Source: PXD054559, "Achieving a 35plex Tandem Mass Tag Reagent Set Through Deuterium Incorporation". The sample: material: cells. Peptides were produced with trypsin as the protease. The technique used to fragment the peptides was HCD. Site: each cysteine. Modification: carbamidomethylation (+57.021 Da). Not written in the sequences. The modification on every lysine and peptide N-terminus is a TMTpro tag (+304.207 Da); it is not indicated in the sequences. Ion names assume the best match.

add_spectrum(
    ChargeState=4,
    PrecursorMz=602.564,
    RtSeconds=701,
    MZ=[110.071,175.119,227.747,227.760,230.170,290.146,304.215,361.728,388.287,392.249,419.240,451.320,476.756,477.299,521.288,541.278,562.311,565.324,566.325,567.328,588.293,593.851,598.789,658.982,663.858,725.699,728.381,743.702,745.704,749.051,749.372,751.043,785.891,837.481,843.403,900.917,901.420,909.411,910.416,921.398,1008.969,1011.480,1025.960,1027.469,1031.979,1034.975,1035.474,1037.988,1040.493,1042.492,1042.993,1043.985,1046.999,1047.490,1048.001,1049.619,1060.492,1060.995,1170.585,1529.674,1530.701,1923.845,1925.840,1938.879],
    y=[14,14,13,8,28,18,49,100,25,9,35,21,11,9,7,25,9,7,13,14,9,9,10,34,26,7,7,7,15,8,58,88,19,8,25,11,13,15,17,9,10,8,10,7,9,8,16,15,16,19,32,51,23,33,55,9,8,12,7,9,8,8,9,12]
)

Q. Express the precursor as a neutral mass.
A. It is 2406.227 Da, since (m/z − 1.00728) × 4 gives that value.

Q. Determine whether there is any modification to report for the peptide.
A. The answer is no.

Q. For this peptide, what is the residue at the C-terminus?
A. K, that is, lysine.

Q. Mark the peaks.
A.
m/z 451.32: y1
m/z 304.22: y2 2+
m/z 361.73: y3 2+
m/z 837.48: y4
m/z 419.24: y4 2+
m/z 476.76: y5 2+
m/z 541.28: y6 2+
m/z 598.79: y7 2+
m/z 392.25: b1
m/z 521.29: b2
m/z 477.30: b3 2+
m/z 663.86: b6 2+
m/z 728.38: b7 2+
m/z 785.89: b8 2+
m/z 843.40: b9 2+
m/z 900.92: b10 2+
m/z 901.42: b10 2+ 13C

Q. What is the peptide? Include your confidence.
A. SEKEEDEDDDRK
Posterior probability: 99%